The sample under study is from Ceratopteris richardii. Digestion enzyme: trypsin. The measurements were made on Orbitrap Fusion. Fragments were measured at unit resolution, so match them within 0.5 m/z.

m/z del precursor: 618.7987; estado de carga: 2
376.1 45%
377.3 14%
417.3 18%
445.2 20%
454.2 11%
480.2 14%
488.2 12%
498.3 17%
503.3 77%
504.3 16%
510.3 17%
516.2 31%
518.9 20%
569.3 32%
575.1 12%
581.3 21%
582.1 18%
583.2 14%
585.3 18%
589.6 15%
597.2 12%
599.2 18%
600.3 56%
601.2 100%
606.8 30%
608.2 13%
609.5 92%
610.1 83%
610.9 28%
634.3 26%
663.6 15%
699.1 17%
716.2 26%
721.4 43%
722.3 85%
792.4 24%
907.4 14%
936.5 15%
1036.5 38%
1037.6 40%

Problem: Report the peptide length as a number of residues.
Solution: 11 residues in total.

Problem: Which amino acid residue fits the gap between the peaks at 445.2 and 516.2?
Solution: For a gap of 71.0, the match is alanine (A), with residue mass 71.0.

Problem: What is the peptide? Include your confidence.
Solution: VTEDASMSIQR
How sure: confident, 99%

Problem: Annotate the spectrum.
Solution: 445.2 b4; 454.2 y8(2+); 488.2 a5; 498.3 b5-H2O; 503.3 y4; 504.3 y4 iso1; 516.2 b5; 518.9 y9(2+); 569.3 y10(2+); 585.3 b6-H2O; 609.5 p-H2O(2+); 634.3 y5; 716.2 b7-H2O; 721.4 y6; 792.4 y7; 907.4 y8; 1036.5 y9

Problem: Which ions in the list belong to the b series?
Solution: b4 and b5.

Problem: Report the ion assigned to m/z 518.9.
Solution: The ion observed at m/z 518.9 is y9(2+). It represents the last 9 residues (EDASMSIQR), charge 2+.

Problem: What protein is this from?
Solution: Acetyl-CoA carboxylase (KP509_39G027900, A0A8T2Q013), residues 2043 to 2053.